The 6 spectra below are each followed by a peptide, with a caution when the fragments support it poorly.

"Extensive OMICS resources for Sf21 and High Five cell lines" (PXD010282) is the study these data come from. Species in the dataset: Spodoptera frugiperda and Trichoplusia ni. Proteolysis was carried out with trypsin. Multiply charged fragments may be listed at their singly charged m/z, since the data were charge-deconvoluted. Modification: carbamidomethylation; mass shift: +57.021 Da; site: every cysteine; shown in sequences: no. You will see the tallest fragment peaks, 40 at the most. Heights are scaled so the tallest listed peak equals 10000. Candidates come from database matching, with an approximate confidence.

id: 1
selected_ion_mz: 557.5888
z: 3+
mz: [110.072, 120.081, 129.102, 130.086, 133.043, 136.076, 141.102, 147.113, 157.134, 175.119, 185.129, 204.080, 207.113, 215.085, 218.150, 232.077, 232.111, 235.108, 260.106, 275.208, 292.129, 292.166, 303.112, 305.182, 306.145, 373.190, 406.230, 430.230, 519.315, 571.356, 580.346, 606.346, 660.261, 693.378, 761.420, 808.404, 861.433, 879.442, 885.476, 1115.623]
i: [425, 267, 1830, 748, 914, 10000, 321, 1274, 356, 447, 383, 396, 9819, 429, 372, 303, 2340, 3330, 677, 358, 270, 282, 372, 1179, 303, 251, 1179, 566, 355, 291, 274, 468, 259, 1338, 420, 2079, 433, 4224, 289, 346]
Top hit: CVLAENCDEAAYKK
ID confidence: very likely, 85%
Alternative assignments: anything else (long shot, 15%)
Fragment annotation: y1-H2O = 129.10; y1-NH3 = 130.09; a1 = 133.04; imm(Y) = 136.08; y1 = 147.11; a2 = 232.11; b2 = 260.11; y2 = 275.21; int. AAY = 306.15; b3 = 373.19; y5 = 580.35

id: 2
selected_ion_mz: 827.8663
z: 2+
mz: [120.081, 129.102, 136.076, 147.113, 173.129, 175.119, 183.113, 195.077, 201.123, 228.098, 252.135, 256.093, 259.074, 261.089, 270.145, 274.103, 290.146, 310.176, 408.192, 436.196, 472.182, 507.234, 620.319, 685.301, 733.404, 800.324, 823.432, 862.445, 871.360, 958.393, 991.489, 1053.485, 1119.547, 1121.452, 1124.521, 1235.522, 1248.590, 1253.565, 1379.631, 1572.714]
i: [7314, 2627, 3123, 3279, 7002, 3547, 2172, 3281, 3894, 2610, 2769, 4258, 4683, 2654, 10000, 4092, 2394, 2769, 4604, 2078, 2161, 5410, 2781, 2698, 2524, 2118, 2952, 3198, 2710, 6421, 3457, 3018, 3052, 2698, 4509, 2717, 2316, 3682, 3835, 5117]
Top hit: QM[Oxidation]MEQEELIACTR
ID confidence: near certain, 98%
Fragment annotation: y1 = 175.12; b2-NH3 = 259.07; y3 = 436.20; y4 = 507.23; y5 = 620.32; y6 = 733.40; y7 = 862.45; y8 = 991.49; y9 = 1119.55; y10 = 1248.59; y11 = 1379.63

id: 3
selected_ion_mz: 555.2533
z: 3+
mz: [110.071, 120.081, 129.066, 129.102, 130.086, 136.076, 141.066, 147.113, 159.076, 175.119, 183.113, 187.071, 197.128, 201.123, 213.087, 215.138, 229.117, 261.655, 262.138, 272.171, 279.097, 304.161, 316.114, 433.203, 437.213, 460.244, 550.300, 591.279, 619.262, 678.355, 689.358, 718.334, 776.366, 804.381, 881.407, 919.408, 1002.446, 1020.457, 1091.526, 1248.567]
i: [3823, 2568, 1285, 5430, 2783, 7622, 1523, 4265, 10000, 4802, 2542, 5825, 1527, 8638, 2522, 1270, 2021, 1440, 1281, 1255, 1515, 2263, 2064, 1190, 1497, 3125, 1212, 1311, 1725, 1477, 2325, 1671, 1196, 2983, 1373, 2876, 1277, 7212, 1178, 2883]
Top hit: DAEVDLTDDQKEER selected as M+1
ID confidence: near certain, 99%
Fragment annotation: a2 = 159.08; y1 = 175.12; b2 = 187.07; y2 = 304.16; b3 = 316.11; y3 = 433.20; y5 = 689.36; y6 = 804.38; y7 = 919.41; y8-H2O = 1002.45; y8 = 1020.46; y10 = 1248.57

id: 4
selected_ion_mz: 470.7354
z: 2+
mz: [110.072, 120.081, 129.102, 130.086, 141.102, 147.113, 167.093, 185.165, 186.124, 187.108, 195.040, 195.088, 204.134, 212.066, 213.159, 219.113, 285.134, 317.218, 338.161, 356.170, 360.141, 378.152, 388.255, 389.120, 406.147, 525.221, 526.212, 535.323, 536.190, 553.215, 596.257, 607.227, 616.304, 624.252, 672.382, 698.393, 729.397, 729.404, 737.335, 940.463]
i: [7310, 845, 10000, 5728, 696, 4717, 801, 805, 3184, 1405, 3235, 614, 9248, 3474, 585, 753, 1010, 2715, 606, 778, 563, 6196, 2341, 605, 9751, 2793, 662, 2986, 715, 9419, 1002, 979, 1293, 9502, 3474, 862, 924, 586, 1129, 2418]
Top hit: N[Ammonia-loss]NGHFALGK
ID confidence: long shot, 35%
Alternative assignments: NN[Ammonia-loss]GHFALGK (long shot, 35%); anything else (long shot, 30%)
Fragment annotation, assuming the first: imm(H) = 110.07; imm(F) = 120.08; y1-H2O = 129.10; y1-NH3 = 130.09; y1 = 147.11; int. GH-CO = 167.09; y2-H2O = 186.12; y2-NH3 = 187.11; b2-NH3 = 195.04; int. GH = 195.09; y2 = 204.13; b2 = 212.07; int. FA = 219.11; int. HF = 285.13; y3 = 317.22; int. HFA = 356.17; a4 = 378.15; y4 = 388.26; b4-NH3 = 389.12; b4 = 406.15; a5 = 525.22; y5 = 535.32; b5-NH3 = 536.19; b5 = 553.22; a6 = 596.26; b6-NH3 = 607.23; b6 = 624.25; y6 = 672.38; y7 = 729.40; b7 = 737.34; precursor = 940.46

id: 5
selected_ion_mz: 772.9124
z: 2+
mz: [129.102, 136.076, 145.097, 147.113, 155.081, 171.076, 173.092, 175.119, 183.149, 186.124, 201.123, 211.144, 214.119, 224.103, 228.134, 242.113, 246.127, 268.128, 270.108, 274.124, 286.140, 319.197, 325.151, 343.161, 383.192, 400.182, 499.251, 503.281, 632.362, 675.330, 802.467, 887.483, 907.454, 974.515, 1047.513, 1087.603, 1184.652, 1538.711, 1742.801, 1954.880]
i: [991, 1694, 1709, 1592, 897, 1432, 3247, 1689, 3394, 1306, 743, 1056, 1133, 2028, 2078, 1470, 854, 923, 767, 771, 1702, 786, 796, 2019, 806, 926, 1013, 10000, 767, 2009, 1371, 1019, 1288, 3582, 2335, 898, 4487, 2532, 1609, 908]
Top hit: ATSTPIGDGIEATAIK
ID confidence: very likely, 90%
Fragment annotation: y1-H2O = 129.10; a2 = 145.10; y1 = 147.11; b2-H2O = 155.08; b2 = 173.09; b3-H2O = 242.11; int. STP-H2O = 268.13; int. STP = 286.14; b4-H2O = 343.16; int. PIGD = 383.19; y6 = 632.36; y8 = 802.47; y10 = 974.52; y11 = 1087.60; y12 = 1184.65

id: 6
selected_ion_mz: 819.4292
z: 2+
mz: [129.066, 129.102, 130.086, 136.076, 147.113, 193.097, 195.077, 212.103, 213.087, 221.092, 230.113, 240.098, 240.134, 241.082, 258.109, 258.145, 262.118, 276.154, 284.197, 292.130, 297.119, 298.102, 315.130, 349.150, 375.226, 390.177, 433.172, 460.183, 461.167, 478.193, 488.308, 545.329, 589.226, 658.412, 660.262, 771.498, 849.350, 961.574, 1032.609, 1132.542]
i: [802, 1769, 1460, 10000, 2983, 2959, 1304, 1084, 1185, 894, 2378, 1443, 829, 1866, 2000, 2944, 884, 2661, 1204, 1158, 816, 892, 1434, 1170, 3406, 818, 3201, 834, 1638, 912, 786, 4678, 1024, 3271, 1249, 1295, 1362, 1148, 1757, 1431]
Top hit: QEGYQAW[Trp->Kynurenin]IIGIVEK
ID confidence: very likely, 90%
Fragment annotation: y1-H2O = 129.10; y1-NH3 = 130.09; imm(Y) = 136.08; y1 = 147.11; int. GY-CO = 193.10; int. GY = 221.09; a2 = 230.11; b2-H2O = 240.10; b2-NH3 = 241.08; b2 = 258.11; y2-H2O = 258.15; int. AW[Trp->Kynurenin] = 262.12; y2 = 276.15; int. IIG = 284.20; int. YQ = 292.13; b3-H2O = 297.12; b3-NH3 = 298.10; b3 = 315.13; int. GYQ = 349.15; y3 = 375.23; int. QAW[Trp->Kynurenin] = 390.18; b4-H2O = 460.18; b4-NH3 = 461.17; b4 = 478.19; y4 = 488.31; y5 = 545.33; b5-NH3 = 589.23; y6 = 658.41; b6-NH3 = 660.26; y7 = 771.50; b7-H2O = 849.35; y8 = 961.57; y9 = 1032.61; b10-H2O = 1132.54